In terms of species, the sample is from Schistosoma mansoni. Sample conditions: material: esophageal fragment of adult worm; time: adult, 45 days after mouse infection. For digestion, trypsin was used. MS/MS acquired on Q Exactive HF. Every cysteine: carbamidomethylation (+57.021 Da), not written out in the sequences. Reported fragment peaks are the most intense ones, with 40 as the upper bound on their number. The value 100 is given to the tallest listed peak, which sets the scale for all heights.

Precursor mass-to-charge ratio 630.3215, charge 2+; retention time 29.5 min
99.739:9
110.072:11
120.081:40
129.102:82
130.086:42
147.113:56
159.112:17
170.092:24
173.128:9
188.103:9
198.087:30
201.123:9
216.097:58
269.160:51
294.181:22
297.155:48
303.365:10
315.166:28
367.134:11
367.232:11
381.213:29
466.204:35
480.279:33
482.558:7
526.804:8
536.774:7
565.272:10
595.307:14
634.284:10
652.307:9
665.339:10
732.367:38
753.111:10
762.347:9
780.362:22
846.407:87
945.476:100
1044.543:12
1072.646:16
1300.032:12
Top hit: GGTVVNHDVSFK - 99%
Calculated monoisotopic mass: 1258.6306 Da | Error: -1.7 ppm | Cleavages seen: 9 of 11 | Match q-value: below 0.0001 | From protein: dihydropyrimidinase (A0A3Q0KI64) | Order not fixed by the main ion series: G1-T3
Marked peaks: {"immonium H": 110.072, "immonium F": 120.081, "y1-H2O": 129.102, "y1-NH3": 130.086, "y1": 147.113, "int. TV-CO": 173.128, "a3": 188.103, "b3-H2O": 198.087, "int. TV": 201.123, "b3": 216.097, "y2": 294.181, "b4-H2O": 297.155, "b4": 315.166, "int. NHD": 367.134, "y3": 381.213, "int. VNHD": 466.204, "y4": 480.279, "y5": 595.307, "b7": 665.339, "y6": 732.367, "b8-H2O": 762.347, "b8": 780.362, "y7": 846.407, "y8": 945.476, "y9": 1044.543}